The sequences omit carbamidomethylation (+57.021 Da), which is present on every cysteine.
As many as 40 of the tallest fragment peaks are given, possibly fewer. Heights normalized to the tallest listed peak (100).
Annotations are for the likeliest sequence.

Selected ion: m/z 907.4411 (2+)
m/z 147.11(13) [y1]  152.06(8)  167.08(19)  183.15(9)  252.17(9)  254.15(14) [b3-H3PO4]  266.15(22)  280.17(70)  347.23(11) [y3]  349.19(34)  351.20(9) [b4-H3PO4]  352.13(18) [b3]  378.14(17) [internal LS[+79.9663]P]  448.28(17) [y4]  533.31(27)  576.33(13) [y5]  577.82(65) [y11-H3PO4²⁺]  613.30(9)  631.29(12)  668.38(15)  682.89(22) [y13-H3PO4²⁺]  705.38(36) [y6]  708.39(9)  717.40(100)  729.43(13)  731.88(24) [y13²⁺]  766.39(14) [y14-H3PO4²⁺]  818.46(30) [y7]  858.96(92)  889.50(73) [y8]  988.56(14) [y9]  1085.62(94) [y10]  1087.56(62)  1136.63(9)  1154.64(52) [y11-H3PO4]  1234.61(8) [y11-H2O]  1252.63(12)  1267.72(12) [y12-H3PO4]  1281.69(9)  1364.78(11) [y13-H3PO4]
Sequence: ALS[+79.9663]PLS[+79.9663]PVAIEQTSLK (0.99)
Mods: phosphorylation on S3 and phosphorylation on S6 | Molecular formula: C74H130N18O30P2 | Monoisotopic mass: 1812.8675 Da | Error: +0.1 ppm | Intensity explained: 51% | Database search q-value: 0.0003 | Protein match: Zinc finger protein 521 (ZNF521, Q96K83) | Protein's organism: Homo sapiens | Observed mass: 1812.868 Da | Residues whose order the peaks leave open: A1-S3, P4-S6, S14-L15

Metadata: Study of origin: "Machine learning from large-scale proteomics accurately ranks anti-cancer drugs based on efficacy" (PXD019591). Organism: Homo sapiens. Recorded for this sample: material: cancer cell line. Enzymatic digestion was performed using trypsin. The experiment used Q Exactive Plus as its mass spectrometer.